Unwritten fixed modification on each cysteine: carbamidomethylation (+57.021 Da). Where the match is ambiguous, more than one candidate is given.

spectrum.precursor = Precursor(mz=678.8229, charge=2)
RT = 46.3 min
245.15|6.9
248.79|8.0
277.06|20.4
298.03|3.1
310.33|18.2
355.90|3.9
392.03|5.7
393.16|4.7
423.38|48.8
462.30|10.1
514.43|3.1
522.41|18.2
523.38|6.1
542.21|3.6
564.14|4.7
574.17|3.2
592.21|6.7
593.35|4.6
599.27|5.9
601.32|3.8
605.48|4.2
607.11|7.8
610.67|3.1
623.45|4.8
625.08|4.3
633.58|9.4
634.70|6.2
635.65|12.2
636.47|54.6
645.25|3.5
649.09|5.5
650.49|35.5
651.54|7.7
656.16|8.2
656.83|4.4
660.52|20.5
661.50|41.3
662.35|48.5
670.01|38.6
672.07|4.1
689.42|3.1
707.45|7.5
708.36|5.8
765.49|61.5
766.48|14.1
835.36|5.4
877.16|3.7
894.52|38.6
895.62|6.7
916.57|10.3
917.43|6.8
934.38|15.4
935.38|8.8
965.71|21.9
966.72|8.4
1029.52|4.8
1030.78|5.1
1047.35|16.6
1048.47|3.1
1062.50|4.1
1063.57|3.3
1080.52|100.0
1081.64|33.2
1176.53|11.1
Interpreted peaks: y2 = 310.33, y3 = 423.38, y4 = 522.41, y5 = 650.49, y6 = 765.49, y7 = 894.52, y8 = 965.71, y9 = 1080.52, y10++ = 605.48, b2 = 277.06, b3 = 392.03, b5 = 592.21, b6 = 707.45, b7 = 835.36, b8 = 934.38, b9 = 1047.35, b10 = 1176.53, y5-NH3 = 633.58, y9-H2O = 1062.50, b5-H2O = 574.17, b6-H2O = 689.42, b8-H2O = 916.57, b9-H2O = 1029.52, precursor-H2O++ = 670.01, y4 iso1 = 523.38, y5 iso1 = 651.54, y6 iso1 = 766.48, y7 iso1 = 895.62, b8 iso1 = 935.38, y8 iso1 = 966.72, b9 iso1 = 1048.47, y9 iso1 = 1081.64
Likeliest peptide: FEDAEDQVLER(+6.02) (confidence 99%)
Calculated mass: 1355.6301 Da
Cleavages seen: 10 of 10
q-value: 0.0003
Source protein: Nestin (Nes, Q6P5H2)
Residues: 753-763
Species: Mus musculus
Precursor neutral mass: 1355.631 Da
Order not fixed by the main ion series: none

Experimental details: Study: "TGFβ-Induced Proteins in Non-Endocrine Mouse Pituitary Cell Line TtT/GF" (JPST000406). The sample comes from Mus musculus. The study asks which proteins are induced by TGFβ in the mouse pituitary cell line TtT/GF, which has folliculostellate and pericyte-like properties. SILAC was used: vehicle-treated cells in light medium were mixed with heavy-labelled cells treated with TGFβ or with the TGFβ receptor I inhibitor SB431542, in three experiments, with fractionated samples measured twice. The sample: strain: TtT/GF; material: cultured cells; silac mix: vehicle (light) and SB431542 TGFβ receptor I inhibitor (heavy); fraction: fraction 1. The digesting enzyme was trypsin. Acquired on LTQ Orbitrap. Fragment tolerance: 0.5 m/z.